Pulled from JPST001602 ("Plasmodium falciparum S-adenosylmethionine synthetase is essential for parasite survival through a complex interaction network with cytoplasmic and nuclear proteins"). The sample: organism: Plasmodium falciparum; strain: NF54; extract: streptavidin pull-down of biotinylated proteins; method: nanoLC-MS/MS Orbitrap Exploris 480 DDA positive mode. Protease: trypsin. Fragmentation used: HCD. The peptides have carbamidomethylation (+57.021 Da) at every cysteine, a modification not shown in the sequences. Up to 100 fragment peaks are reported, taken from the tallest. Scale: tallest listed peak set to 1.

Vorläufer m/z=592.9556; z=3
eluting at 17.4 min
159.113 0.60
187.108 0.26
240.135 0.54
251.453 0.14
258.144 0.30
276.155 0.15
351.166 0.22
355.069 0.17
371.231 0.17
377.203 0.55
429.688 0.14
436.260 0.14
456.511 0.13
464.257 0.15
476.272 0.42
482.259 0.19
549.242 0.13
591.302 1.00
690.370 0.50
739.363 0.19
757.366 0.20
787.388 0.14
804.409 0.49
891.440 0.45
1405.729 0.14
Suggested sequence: EKIEQEESNVDVTEK (prob. 99%)
Chemical formula: C73H121N19O32
Precursor neutral mass: 1775.845 Da
Identified fragments: 240.135 is b(2)-H2O, 258.144 is b(2), 276.155 is y(2), 371.231 is b(3), 377.203 is y(3), 476.272 is y(4), 482.259 is b(4)-H2O, 591.302 is y(5), 690.370 is y(6), 739.363 is b(6)-H2O, 757.366 is b(6), 787.388 is y(7)-NH3, 804.409 is y(7), 891.440 is y(8)